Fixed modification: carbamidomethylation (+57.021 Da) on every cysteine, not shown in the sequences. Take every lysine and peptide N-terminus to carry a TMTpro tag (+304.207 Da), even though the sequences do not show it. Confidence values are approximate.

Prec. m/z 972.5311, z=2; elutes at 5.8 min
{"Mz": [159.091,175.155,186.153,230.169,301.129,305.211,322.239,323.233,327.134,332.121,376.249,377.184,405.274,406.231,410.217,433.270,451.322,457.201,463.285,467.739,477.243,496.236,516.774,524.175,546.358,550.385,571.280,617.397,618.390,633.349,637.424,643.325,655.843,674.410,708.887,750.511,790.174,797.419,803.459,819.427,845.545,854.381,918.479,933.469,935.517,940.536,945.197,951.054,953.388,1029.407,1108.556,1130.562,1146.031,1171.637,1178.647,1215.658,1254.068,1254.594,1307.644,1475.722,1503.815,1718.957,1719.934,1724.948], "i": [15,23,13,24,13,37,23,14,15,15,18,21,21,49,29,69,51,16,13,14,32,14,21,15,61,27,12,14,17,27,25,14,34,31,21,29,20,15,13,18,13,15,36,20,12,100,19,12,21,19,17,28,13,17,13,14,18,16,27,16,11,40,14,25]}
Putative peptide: QLAGEDM[+15.9949]EISVK
Assignment confidence: high, 99%
Modified residues: oxidation on M7
Formula: C71[13C]14H144N16[15N]4O28S
Precursor mass error: -2.8 ppm
Matched intensity: 37%
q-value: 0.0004
From protein: Calpain-1 catalytic subunit (CAPN1, P07384)
Residues: 553-564
Precursor neutral mass: 1943.048 Da
Residues whose order the peaks leave open: M7-E8
Peak labels: 405.27 a1; 433.27 b1; 451.32 y1; 546.36 b2; 550.39 y2; 617.40 b3; 637.42 y3; 674.41 b4; 750.51 y4; 803.46 b5; 918.48 b6; 940.54 p-CH4SO++; 1130.56 b8-CH4SO; 1307.64 b9; 1475.72 b11-H2O

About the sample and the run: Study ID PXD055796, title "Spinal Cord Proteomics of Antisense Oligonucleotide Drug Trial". Source organism: Homo sapiens. The sample: run type: fraction series; material: spinal cord tissue; extract: high-pH reversed-phase peptide fraction; fraction: 62. Peptides were produced with trypsin as the protease. Tandem mass spectra were obtained on Orbitrap Astral by means of HCD fragmentation.